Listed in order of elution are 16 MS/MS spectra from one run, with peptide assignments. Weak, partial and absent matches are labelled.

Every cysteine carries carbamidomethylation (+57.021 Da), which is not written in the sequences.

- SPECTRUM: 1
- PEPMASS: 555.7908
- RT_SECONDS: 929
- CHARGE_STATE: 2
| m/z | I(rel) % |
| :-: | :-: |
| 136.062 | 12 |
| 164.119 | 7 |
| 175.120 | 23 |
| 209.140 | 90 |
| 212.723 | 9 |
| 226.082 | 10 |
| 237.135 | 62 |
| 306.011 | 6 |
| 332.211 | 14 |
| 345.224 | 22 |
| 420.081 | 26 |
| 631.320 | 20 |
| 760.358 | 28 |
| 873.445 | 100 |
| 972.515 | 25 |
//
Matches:
  HVIEGGGDAVR via the M+1 peak (prob. 0.99)
Share of listed intensity explained: 85%
Assignments: y9 (873.45) | a2 (209.14) | b2 (237.14) | y8 (760.36) | y10 (972.52) | y1 (175.12) | y3 (345.22) | y7 (631.32) | b3-H2O (332.21)

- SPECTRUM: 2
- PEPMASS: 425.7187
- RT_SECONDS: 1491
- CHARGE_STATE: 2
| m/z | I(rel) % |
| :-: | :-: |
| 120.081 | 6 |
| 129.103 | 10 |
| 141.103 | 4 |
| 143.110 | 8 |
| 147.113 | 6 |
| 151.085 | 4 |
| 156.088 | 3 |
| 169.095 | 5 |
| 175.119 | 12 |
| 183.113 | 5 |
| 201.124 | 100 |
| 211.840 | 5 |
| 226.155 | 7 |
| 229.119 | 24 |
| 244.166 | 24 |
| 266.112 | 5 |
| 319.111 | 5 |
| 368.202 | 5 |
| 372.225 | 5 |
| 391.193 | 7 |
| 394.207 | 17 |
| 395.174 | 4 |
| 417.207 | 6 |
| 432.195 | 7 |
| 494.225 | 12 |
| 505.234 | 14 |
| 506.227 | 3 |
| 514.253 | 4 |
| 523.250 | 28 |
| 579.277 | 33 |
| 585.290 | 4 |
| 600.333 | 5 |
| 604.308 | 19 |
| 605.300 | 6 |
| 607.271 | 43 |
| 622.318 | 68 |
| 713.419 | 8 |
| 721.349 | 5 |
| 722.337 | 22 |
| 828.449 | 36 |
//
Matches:
  DLVEGAPK plus a sodium ion in place of a proton (+21.982 Da), site not determined (prob. 0.90)
Assignments: a2 (201.12) | y6 (622.32) | b6 (607.27) | a6 (579.28) | y5 (523.25) | b2 (229.12) | y2 (244.17) | y6-H2O (604.31) | y1-H2O (129.10) | y2-H2O (226.16) | y1 (147.11) | p-NH3²⁺ (417.21) | y4 (372.23) | y7²⁺ (368.20) | y5-NH3 (506.23)

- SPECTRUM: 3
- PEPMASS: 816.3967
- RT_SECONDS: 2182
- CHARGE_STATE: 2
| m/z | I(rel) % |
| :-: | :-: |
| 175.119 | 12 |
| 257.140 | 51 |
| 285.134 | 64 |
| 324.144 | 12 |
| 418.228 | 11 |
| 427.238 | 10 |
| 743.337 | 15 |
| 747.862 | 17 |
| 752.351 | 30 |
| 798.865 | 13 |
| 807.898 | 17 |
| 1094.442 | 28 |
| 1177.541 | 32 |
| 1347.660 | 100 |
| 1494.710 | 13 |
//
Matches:
  HFGITAEHAVEAAEK with a sodium ion in place of a proton (+21.982 Da) (unlocalised) (prob. 0.40)
Assignments: y13 (1347.66) | b2 (285.13) | a2 (257.14) | y11 (1177.54) | y14²⁺ (747.86) | b14²⁺ (743.34) | y14 (1494.71) | b3-H2O (324.14) | y4 (418.23)

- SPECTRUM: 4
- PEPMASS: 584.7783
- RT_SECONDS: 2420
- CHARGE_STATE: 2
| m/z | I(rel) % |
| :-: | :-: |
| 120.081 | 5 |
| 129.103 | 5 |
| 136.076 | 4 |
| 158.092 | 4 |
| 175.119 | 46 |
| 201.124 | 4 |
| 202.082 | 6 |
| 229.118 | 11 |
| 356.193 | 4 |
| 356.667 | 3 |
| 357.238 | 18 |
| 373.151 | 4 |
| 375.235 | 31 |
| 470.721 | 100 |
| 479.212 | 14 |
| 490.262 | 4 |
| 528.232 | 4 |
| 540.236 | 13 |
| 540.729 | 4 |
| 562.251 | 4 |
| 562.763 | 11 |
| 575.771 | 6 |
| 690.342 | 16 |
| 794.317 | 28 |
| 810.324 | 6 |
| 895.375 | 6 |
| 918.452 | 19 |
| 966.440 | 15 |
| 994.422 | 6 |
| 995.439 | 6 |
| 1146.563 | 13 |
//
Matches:
  LDLDAEDTVR, carrying a sodium ion in place of a proton (+21.982 Da) at an undetermined site (prob. 0.90)
Assignments: y8²⁺ (470.72) | y1 (175.12) | y3 (375.24) | b7 (794.32) | y6 (690.34) | b4 (479.21) | b2 (229.12) | p-H2O²⁺ (575.77) | y7-NH3 (810.32) | y9²⁺ (528.23) | y4 (490.26) | a2 (201.12) | y1-NH3 (158.09)

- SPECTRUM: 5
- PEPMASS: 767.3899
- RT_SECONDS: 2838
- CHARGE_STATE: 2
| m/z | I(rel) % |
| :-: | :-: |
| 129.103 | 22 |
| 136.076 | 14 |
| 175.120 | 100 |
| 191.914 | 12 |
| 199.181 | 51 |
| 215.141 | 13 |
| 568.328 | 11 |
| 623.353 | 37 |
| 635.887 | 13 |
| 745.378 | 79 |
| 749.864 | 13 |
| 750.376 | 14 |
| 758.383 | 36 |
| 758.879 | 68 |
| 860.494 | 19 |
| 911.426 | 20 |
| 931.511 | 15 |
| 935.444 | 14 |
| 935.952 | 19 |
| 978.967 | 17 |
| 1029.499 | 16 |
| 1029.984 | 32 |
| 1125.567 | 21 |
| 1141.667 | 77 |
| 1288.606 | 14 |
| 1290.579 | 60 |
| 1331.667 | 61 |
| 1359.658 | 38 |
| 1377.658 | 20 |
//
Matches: no reliable match

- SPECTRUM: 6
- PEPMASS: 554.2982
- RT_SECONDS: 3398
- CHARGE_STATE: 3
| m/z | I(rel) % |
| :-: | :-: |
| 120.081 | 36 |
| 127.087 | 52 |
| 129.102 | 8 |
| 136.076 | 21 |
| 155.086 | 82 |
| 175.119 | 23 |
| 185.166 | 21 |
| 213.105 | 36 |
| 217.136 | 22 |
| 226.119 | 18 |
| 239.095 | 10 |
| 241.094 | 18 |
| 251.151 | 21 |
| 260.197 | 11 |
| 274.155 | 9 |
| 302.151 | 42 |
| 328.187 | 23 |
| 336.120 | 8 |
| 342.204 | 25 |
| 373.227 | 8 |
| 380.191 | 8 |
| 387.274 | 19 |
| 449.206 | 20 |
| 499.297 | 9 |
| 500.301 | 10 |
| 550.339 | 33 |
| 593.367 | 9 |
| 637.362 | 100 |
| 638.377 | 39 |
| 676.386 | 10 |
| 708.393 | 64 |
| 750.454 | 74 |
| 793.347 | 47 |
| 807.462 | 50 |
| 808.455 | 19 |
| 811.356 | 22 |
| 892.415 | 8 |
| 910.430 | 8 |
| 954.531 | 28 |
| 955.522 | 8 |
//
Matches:
  LHEDGSATVLSYVIR via the M+1 peak (prob. 0.99)
Share of listed intensity explained: 36%
Assignments: y5 (637.36) | y6 (750.45) | b8-H2O (793.35) | y4 (550.34) | y1 (175.12) | b8 (811.36) | Imm-Y (136.08) | b2 (251.15) | y3 (387.27) | b9 (910.43) | b9-H2O (892.42) | b3 (380.19)

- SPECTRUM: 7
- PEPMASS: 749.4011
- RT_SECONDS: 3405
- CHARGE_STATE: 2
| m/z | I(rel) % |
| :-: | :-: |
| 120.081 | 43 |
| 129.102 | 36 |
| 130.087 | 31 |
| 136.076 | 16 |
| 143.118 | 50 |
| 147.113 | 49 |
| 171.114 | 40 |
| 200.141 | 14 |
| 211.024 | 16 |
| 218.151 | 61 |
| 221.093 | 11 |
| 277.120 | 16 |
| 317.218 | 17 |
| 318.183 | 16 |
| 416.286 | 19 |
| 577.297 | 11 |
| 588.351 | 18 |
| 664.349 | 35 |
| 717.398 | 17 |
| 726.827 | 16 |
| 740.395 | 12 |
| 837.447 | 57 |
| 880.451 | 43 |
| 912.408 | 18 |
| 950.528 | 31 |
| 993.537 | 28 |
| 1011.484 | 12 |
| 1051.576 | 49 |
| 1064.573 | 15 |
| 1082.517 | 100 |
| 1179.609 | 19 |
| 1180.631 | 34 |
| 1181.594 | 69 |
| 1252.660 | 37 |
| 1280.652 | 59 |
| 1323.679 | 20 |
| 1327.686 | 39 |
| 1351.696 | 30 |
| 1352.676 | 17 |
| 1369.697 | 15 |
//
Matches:
  AVFETLGVQDVVAK and a sodium ion in place of a proton (+21.982 Da), position not fixed by the fragments (prob. 0.90)
Assignments: b10 (1082.52) | b11 (1181.59) | y2 (218.15) | b12 (1280.65) | y8 (837.45) | a2 (143.12) | y1 (147.11) | y10 (1051.58) | Imm-F (120.08) | b2 (171.11) | y12 (1327.69) | a12 (1252.66) | y1-H2O (129.10) | y12²⁺ (664.35) | y11 (1180.63) | y1-NH3 (130.09) | y9 (950.53) | b13 (1351.70) | y4 (416.29) | y3 (317.22) | FE internal (277.12) | b3 (318.18) | y2-H2O (200.14) | p-H2O²⁺ (740.40)

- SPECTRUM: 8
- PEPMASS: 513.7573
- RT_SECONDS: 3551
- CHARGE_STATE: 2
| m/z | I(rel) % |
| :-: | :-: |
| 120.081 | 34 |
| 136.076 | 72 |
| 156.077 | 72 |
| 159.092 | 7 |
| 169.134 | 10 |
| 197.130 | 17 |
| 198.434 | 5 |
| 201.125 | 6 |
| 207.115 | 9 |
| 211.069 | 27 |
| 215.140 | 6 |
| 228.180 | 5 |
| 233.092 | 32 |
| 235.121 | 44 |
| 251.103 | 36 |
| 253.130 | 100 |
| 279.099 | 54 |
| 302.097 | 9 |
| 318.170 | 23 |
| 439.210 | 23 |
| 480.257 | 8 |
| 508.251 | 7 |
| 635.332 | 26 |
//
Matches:
  YDLPVWPH (prob. 0.99)
Share of listed intensity explained: 77%
Assignments: y2 (253.13) | y1 (156.08) | Imm-Y (136.08) | b2 (279.10) | y2-H2O (235.12) | a2 (251.10) | y5 (635.33) | y5²⁺ (318.17) | y3 (439.21) | PV internal (197.13) | PV-CO internal (169.13) | Imm-W (159.09)

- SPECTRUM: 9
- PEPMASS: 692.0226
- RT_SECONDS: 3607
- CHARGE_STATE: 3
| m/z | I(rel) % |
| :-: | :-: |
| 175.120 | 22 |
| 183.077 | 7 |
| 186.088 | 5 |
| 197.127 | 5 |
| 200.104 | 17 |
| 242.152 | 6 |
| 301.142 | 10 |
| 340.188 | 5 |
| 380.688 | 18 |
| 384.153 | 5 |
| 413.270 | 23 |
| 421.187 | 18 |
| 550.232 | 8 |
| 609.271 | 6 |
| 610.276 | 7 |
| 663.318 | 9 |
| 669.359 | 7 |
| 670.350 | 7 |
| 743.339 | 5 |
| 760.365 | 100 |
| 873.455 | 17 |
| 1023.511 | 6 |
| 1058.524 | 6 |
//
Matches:
  AQSDSLLLTSGQLPLENCK (prob. 0.90)
Share of listed intensity explained: 71%
Assignments: y6 (760.37) | y3 (421.19) | y6²⁺ (380.69) | b2 (200.10) | y7 (873.46) | y5 (663.32) | y4 (550.23) | b2-NH3 (183.08) | y9 (1058.52) | QL internal (242.15) | y6-NH3 (743.34) | b4-H2O (384.15) | GQ internal (186.09) | PLE internal (340.19)

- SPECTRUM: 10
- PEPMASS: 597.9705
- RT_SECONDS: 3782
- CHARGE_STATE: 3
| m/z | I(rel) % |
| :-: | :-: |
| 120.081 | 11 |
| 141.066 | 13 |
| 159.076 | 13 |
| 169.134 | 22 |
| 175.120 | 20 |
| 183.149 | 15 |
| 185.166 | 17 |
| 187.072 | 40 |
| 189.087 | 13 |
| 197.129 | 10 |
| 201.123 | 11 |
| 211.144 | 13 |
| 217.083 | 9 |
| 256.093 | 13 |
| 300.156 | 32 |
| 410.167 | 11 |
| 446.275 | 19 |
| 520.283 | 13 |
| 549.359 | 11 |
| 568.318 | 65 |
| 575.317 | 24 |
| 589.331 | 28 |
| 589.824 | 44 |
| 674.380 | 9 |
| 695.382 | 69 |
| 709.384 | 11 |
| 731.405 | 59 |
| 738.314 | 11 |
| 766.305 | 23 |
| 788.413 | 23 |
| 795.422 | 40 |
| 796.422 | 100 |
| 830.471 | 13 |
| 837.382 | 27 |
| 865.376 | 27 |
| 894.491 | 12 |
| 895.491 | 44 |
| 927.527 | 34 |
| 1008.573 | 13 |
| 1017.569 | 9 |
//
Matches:
  DTGEPIMVPVGVETLGR with a sodium ion in place of a proton (+21.982 Da); the site is not settled (prob. 0.90)
Assignments: y7 (731.41) | y9 (927.53) | a8 (837.38) | b8 (865.38) | y5 (575.32) | y15²⁺ (788.41) | b7 (766.31) | y1 (175.12) | y4 (446.28) | y10-H2O (1008.57) | y8 (830.47) | b3-H2O (256.09) | a2 (189.09) | a7 (738.31) | y6 (674.38) | b2 (217.08)

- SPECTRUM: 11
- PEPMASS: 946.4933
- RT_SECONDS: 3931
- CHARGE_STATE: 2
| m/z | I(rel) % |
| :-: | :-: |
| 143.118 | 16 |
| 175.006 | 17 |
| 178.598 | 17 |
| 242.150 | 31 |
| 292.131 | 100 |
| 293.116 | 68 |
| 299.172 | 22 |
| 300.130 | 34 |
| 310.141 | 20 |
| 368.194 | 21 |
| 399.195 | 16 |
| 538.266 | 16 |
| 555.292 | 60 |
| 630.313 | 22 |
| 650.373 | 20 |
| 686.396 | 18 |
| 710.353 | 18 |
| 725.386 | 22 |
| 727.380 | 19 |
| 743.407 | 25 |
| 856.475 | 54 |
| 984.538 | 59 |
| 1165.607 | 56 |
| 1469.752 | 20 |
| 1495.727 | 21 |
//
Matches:
  GQNVGVTAPGSSTSLLLQY (prob. 0.90)
Share of listed intensity explained: 58%
Assignments: y2-H2O (292.13) | y2-NH3 (293.12) | b6 (555.29) | y11 (1165.61) | b3 (300.13) | LQ internal (242.15) | b16 (1469.75) | y2 (310.14) | b8 (727.38) | b8-NH3 (710.35) | b6-NH3 (538.27) | b4 (399.20)

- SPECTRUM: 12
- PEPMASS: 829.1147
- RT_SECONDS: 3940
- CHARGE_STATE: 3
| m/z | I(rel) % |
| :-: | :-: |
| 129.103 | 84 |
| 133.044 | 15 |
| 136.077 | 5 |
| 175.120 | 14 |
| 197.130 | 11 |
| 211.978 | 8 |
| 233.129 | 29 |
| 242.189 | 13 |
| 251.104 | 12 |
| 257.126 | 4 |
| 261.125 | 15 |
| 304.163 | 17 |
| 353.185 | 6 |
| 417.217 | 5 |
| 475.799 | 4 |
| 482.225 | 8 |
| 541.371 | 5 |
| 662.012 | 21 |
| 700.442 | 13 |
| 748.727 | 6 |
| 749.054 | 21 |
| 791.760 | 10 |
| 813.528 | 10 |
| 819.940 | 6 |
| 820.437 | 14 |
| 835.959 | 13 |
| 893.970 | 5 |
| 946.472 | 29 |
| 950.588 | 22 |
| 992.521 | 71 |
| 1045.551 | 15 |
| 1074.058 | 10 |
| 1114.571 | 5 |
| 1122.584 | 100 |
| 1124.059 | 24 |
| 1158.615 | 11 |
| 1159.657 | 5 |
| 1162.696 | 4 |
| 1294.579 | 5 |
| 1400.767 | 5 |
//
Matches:
  LKPYPTDIYAVHDHLVALIER, carrying a sodium ion in place of a proton (+21.982 Da) at an undetermined site (prob. 0.40)
Assignments: y19²⁺ (1122.58) | y17²⁺ (992.52) | PY-CO internal (233.13) | y8 (950.59) | y2 (304.16) | PY internal (261.13) | y1 (175.12) | y6 (700.44) | y14²⁺ (835.96) | b2 (242.19) | y18²⁺ (1074.06) | y7 (813.53) | y19³⁺ (748.73) | Imm-Y (136.08) | y8²⁺ (475.80)

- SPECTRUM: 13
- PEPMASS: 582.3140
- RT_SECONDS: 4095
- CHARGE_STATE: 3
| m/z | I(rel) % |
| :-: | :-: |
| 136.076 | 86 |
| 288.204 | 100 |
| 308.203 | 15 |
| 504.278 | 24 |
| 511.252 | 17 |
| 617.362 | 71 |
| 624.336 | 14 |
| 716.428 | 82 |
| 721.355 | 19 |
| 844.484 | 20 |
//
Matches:
  PGDGLAINYQVLTDLR (prob. 0.90)
Share of listed intensity explained: 97%
Assignments: y2 (288.20) | Imm-Y (136.08) | y6 (716.43) | y5 (617.36) | y4 (504.28) | y7 (844.48) | b8-NH3 (721.36) | b6 (511.25) | b7 (624.34)

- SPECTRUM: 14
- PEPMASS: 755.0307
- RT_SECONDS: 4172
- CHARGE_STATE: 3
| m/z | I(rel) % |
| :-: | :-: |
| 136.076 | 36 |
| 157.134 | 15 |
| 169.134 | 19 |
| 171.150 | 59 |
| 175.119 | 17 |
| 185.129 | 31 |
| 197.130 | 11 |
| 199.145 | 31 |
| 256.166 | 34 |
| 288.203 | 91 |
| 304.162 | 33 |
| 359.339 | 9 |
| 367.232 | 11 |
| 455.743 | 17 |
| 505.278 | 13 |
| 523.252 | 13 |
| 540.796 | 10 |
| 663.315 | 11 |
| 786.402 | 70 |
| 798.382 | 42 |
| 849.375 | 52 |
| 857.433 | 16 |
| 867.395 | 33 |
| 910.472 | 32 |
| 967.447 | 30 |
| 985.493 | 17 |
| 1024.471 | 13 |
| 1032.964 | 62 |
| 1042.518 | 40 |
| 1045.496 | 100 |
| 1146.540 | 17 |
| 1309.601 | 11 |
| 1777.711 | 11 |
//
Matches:
  VVMSLLQDDGSANIYTMDLR with a sodium ion in place of a proton (+21.982 Da) (unlocalised) (prob. 0.40)
Assignments: y2 (288.20) | y18²⁺ (1032.96) | a2 (171.15) | y6 (798.38) | Imm-Y (136.08) | y15²⁺ (867.40) | b2 (199.15) | y17²⁺ (967.45) | y1 (175.12) | y18-NH3²⁺ (1024.47)

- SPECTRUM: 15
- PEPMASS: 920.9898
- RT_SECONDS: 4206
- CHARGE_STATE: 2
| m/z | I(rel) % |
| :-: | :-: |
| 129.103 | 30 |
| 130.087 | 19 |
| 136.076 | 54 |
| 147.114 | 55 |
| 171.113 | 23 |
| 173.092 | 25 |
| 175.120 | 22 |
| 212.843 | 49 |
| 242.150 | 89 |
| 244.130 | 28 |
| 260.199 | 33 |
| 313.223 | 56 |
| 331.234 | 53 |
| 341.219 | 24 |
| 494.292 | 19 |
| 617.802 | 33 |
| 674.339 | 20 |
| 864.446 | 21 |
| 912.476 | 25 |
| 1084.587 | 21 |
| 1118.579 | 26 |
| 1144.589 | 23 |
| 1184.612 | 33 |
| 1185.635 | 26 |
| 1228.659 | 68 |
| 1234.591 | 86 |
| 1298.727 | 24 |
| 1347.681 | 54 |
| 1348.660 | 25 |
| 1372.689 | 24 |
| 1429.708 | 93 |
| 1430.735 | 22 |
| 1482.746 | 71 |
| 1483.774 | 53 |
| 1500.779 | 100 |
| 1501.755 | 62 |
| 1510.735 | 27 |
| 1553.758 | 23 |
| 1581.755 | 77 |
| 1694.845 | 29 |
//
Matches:
  IGAVAGDLASVEEIYALK + a sodium ion in place of a proton (+21.982 Da) (site open) (prob. 0.90)
Assignments: y14 (1500.78) | y13 (1429.71) | b3 (242.15) | b13 (1234.59) | b16 (1581.76) | y14-H2O (1482.75) | y3-H2O (313.22) | y1 (147.11) | b14 (1347.68) | Imm-Y (136.08) | y3 (331.23) | y2 (260.20) | y1-H2O (129.10) | b17 (1694.85) | b15 (1510.74) | p-NH3²⁺ (912.48) | b4 (341.22) | y12 (1372.69) | y10 (1144.59) | b2 (171.11) | y17²⁺ (864.45) | y4 (494.29) | y1-NH3 (130.09)

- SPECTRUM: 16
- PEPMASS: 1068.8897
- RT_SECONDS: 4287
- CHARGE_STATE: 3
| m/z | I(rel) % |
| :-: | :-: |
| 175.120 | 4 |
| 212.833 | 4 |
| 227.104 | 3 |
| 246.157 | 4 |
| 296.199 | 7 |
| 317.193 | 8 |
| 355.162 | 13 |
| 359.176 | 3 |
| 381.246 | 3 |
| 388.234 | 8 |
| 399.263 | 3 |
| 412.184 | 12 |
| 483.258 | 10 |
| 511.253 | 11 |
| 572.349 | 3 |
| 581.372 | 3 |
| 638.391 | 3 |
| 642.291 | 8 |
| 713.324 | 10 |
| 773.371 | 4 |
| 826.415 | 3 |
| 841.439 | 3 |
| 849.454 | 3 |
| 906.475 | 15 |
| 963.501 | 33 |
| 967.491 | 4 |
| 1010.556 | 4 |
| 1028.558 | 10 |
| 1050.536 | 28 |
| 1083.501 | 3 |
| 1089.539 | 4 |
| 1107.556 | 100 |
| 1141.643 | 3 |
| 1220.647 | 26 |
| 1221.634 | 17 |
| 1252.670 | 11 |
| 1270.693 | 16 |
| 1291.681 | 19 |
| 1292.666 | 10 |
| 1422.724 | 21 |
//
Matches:
  VTLALTGTGDVLEPEQGVMAIGSGGNYALAAAR via the M+2 peak (prob. 0.98)
Share of listed intensity explained: 84%
Assignments: y12 (1107.56) | y10 (963.50) | y11 (1050.54) | y13 (1220.65) | y15 (1422.72) | y14 (1291.68) | b13 (1270.69) | y9 (906.48) | PEQ internal (355.16) | PEQG internal (412.18) | PEQGV internal (511.25) | b13-H2O (1252.67) | b11 (1028.56) | y4 (388.23) | y3 (317.19) | PEQGVM internal (642.29) | b3-H2O (296.20) | y1 (175.12) | y12-H2O (1089.54) | y2 (246.16) | b11-H2O (1010.56) | b12 (1141.64) | TLAL internal (399.26) | y6 (572.35) | EP internal (227.10) | b7-H2O (638.39) | GVMA internal (359.18) | b6-H2O (581.37) | y8 (849.45)

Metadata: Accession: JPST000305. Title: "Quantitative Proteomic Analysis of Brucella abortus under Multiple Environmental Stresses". The sample under study is from Brucella abortus. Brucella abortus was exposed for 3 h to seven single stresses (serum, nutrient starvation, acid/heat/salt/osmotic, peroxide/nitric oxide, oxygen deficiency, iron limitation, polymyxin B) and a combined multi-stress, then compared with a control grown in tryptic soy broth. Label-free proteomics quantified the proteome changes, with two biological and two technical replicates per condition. Experimental condition: strain: 104-M; material: cells. For digestion, trypsin was used. Analysis was carried out on Q Exactive.